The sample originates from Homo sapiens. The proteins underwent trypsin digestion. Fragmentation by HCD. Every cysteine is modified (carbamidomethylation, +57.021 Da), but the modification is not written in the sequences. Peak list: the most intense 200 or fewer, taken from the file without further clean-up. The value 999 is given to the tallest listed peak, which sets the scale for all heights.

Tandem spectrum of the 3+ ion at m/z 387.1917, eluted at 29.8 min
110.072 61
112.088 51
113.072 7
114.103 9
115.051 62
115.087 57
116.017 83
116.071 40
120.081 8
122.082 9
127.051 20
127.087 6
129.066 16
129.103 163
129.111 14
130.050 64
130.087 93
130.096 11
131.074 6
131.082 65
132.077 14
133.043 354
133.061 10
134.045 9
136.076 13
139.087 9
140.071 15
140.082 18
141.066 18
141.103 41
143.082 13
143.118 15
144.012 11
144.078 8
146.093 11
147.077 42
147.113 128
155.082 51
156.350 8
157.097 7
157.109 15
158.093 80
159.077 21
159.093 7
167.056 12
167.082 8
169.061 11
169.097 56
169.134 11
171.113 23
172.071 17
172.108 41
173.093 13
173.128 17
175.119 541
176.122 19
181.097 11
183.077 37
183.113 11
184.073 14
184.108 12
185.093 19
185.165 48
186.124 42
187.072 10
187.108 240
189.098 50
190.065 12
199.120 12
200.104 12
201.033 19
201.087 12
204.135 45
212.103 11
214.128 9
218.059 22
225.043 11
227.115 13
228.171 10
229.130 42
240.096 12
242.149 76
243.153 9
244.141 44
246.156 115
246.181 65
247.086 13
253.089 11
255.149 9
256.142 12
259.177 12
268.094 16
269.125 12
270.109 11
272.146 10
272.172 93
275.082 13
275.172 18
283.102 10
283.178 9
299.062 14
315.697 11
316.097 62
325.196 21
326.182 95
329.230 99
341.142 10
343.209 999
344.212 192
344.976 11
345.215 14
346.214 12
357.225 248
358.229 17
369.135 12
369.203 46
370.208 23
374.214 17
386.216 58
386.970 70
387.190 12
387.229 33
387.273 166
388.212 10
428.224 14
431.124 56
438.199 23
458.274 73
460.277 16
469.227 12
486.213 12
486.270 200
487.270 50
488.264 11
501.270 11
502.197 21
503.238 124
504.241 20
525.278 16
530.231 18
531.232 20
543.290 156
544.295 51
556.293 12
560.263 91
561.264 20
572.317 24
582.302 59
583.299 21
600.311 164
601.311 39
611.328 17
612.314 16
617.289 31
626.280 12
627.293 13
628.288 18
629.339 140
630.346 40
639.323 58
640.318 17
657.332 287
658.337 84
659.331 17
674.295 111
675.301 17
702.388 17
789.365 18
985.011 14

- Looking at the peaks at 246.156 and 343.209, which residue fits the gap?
  Gap of 97.053 observed, consistent with residue mass 97.053 for proline (P).

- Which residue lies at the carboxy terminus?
  Arginine, i.e. R.

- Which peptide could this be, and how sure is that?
  RSLEGGGCPAR, 99%

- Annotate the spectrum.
  112.09	immonium R-17
115.05	GG internal
133.04	immonium C(cam)
134.05	immonium C(cam) 13C
141.10	PA-28 internal
157.11	y1-18
158.09	y1-17
159.08	EG-28 internal
169.06	EG-18 internal
169.10	PA internal
172.07	GGG internal
172.11	y3(2+)
175.12	y1
176.12	y1 13C
187.07	EG internal
190.07	GC-28 internal
218.06	GC internal
227.12	b2-17
229.13	y2-17
244.14	b2
246.16	y2
272.15	b5(2+)
275.08	GGC internal
325.20	y3-18
326.18	y3-17
329.23	a3
343.21	y3
344.21	y3 13C
345.22	y3 13C2
357.23	b3
358.23	b3 13C
387.19	SLEG internal
458.27	a4
486.21	y4-17
486.27	b4
487.27	b4 13C
503.24	y4
504.24	y4 13C
525.28	b5-18
543.29	b5
544.30	b5 13C
560.26	y5
561.26	y5 13C
572.32	a6
582.30	b6-18
600.31	b6
601.31	b6 13C
617.29	y6
629.34	a7
630.35	a7 13C
639.32	b7-18
657.33	b7
658.34	b7 13C

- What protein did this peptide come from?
  FH1/FH2 domain-containing protein 1 (FHOD1, Q9Y613), residues 366 to 376.

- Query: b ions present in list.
  b2, b3, b4, b5, b6 and b7.

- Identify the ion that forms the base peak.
  The peak at m/z 343.209 is the ion y3, which here means the last 3 residues (PAR), charge 1+.